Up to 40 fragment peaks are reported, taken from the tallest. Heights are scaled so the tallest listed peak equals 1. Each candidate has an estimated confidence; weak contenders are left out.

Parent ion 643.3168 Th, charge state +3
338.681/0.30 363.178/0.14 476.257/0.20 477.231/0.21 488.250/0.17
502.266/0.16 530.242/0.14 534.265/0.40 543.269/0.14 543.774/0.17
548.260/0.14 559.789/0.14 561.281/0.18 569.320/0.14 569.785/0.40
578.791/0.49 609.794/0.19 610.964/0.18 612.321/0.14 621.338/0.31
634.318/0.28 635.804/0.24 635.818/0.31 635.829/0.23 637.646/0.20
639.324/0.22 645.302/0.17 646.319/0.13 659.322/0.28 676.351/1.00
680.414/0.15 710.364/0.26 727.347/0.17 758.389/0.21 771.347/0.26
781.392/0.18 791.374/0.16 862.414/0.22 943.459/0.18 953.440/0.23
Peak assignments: 676.351 = y6, 338.681 = y6 2+, 791.374 = y7, 862.414 = y8, 488.250 = y9 2+, 609.794 = y12 2+, 610.964 = y17 3+, 363.178 = b3, 476.257 = b4, 639.324 = b5, 710.364 = b6, 781.392 = b7, 953.440 = b9, 477.231 = b9 2+, 561.281 = y5-H2O, 659.322 = y6-NH3, 637.646 = precursor-NH3 3+, 530.242 = int(PHGTH)
Proposed peptides:
1. PHQIYAAGDLADPHGTHK (99%)
Modifications: none; Theoretical neutral mass: 1926.9337 Da; Matched intensity: 47%; Bonds covered: 10 of 17; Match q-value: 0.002; Order not shown by the fragments: H2-Q3, G8-D9, P13-K18

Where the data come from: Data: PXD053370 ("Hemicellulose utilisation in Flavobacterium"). Source organism: Flavobacterium sp. F52. Sample details: strain: DSM2064 (UW101); material: whole cells; medium: minimal A medium with xyloglucan. The protein sample was treated with trypsin for digestion. Acquired on Orbitrap Fusion.